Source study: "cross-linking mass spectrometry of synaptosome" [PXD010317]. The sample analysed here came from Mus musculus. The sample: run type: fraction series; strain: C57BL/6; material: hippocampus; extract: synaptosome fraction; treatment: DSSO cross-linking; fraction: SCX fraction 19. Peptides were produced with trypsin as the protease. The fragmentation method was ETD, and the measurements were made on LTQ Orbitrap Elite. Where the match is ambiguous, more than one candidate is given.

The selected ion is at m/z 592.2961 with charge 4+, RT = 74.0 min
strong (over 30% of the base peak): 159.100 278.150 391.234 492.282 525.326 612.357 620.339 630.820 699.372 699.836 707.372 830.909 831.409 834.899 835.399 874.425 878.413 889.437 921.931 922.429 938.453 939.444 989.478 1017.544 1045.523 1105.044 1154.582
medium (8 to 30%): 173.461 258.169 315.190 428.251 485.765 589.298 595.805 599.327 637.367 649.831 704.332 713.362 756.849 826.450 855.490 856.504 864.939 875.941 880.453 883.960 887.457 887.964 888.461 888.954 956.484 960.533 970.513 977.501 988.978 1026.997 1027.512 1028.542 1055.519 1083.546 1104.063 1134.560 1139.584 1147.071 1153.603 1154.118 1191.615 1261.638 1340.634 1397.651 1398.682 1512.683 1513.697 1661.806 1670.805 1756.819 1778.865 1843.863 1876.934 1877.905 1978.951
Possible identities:
* YPITQSRPGC[Carbamidomethyl]YGDRSSLPGVR, secure, 99%
PTMs: carbamidomethylation on C10; Calculated mass: 2365.1597 Da; Precursor error: -1.9 ppm; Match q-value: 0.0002; Organism: Mus musculus; Precursor neutral mass: 2365.155 Da
Fragment ions: z1 = 159.100 | z2 = 258.169 | z3 = 315.190 | z5 = 525.326 | z6 = 612.357 | z8 = 855.490 | z8 2+ = 428.251 | z9 = 970.513 | z9 2+ = 485.765 | z11 2+ = 595.805 | z13 2+ = 704.332 | z15 2+ = 830.909 | z16 2+ = 874.425 | z17 2+ = 938.453 | z18 2+ = 988.978 | z19 2+ = 1045.523 | c2 = 278.150 | c3 = 391.234 | c4 = 492.282 | c5 = 620.339 | c6 = 707.372 | c8 = 960.533 | c9 = 1017.544 | c10 2+ = 589.298 | c11 = 1340.634 | c12 = 1397.651 | c13 = 1512.683 | c13 2+ = 756.849 | c14 2+ = 834.899 | c15 2+ = 878.413 | c16 2+ = 921.931 | c18 2+ = 1026.997 | c19 2+ = 1055.519 | c20 2+ = 1105.044 | z8+H = 856.504 | z10+H = 1028.542 | z11+H = 1191.615 | z15+H = 1661.806 | z15 2+ isotope = 831.409 | c14 2+ isotope = 835.399 | c16 2+ isotope = 922.429 | z18 2+ isotope = 989.478 | c13 isotope = 1513.697